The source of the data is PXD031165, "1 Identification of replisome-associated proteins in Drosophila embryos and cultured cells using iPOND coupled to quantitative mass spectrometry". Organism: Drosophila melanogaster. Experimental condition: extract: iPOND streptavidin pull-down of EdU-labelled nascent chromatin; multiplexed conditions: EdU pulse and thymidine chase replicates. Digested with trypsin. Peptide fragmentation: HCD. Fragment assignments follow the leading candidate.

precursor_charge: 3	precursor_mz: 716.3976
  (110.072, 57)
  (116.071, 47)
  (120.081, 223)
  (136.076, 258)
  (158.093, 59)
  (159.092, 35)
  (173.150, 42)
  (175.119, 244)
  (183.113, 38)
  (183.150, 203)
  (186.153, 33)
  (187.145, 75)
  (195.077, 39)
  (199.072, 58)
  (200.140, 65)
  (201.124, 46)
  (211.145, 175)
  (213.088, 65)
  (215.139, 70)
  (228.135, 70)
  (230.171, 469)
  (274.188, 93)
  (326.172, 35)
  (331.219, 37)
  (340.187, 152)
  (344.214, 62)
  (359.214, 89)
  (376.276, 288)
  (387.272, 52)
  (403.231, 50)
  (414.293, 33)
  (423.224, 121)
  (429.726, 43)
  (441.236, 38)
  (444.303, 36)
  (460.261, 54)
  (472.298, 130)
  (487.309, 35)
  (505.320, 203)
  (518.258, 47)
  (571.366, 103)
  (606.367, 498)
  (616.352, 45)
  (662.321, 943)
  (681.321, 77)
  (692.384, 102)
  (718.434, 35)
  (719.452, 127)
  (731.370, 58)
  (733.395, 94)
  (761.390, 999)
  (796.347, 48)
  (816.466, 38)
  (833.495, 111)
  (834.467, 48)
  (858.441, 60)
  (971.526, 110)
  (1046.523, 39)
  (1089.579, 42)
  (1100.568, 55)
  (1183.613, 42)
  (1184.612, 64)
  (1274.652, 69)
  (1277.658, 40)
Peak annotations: y1 (376.276), y2 (505.320), y3 (606.367), y4 (719.452), y5 (833.495), b1 (331.219), b2 (460.261), b4 (662.321), b5 (761.390), b6 (858.441), b7 (971.526), b8 (1100.568), y2-H2O (487.309), y5-NH3 (816.466), b9-H2O (1183.613), a5 (733.395), int. PL-CO (183.150), int. TL-CO (187.145), int. LN-CO (200.140), int. PL (211.145), int. TL (215.139), int. LN (228.135), int. PLE (340.187), int. PLET (441.236), cleaved tag (230.171)
ID: (tmt)-TESDVPLETLNITEK(tmt)
Match probability: 0.99
Modifications: a TMT 6/10/11-plex tag on the N-terminus and a TMT 6/10/11-plex tag on K15 | Elemental formula: C88[13C]8H161N19[15N]2O33 | Precursor mass error: -3.0 ppm | Cleavages seen: 12 of 14 | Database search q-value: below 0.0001 | Protein: Protein strawberry notch (sno, A8JUV0) | Position in protein: 1167-1181 | Neutral mass: 2146.171 Da